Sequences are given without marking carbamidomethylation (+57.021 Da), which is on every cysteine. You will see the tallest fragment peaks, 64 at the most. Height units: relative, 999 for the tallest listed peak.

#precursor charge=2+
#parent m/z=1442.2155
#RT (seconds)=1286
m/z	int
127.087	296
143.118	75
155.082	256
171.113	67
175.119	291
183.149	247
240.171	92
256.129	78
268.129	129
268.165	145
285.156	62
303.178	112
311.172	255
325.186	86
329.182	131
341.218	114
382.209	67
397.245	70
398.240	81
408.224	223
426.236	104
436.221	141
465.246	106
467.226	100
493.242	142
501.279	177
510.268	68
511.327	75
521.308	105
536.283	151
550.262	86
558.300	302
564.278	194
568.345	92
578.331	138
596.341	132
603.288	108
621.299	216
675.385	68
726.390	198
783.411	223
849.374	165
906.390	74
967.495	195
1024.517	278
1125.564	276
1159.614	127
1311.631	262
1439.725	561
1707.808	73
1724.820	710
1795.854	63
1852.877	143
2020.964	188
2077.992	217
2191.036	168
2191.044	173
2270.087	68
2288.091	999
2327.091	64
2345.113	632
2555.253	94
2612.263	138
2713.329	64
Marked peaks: 175.119 [y1 +R] | 303.178 [y3 +GA] | 501.279 [y5 +PT] | 558.300 [y6 +G] | 726.390 [y8 +PA] | 783.411 [y9 +G] | 967.495 [y11 +PS] | 1024.517 [y12 +G] | 1125.564 [y13 +T] | 1311.631 [y15 +GE] | 1439.725 [y16 +K] | 1724.820 [y19 +P[Oxidation]GD] | 1795.854 [y20 +A] | 1852.877 [y21 +G] | 2020.964 [y23 +PA] | 2077.992 [y24 +G] | 2191.036 [y25 +P[Oxidation]] | 2288.091 [y26 +P] | 2345.113 [y27 +G] | 2555.253 [y29 +PI] | 2612.263 [y30 +G] | 2713.329 [y31 +T] | 171.113 [b2 +GL] | 329.182 [b4 +TG] | 426.236 [b5 +P] | 596.341 [b7 +IG] | 1159.614 [b14] | 1707.808 [y19-NH3] | 2270.087 [y26-H2O] | 2327.091 [y27-H2O] | 311.172 [b4-H2O] | 408.224 [b5-H2O] | 521.308 [b6-H2O] | 578.331 [b7-H2O] | 675.385 [b8-H2O] | 143.118 [a2] | 398.240 [a5] | 568.345 [a7] | 127.087 [GP-CO internal] | 155.082 [GP internal] | 256.129 [TGP internal] | 268.129 [GPP[Oxidation] internal] | 268.165 [GPI internal] | 325.186 [GPIG internal] | 436.221 [PP[Oxidation]GPA internal] | 467.226 [P[Oxidation]GPAGA internal] | 493.242 [PP[Oxidation]GPAG internal]
Peptide matches:
1. GLTGPIGPP[Oxidation]GPAGAP[Oxidation]GDKGETGPSGPAGPTGAR - 75%
2. another sequence or form - 25%
Neutral mass: 2882.416 Da

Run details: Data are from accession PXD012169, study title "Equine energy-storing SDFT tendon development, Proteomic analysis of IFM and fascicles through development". Sample from Equus caballus. Conditions of this sample: material: superficial digital flexor tendon fascicles; time: 0-1 month. Peptides were produced with trypsin as the protease. The data come from Q Exactive.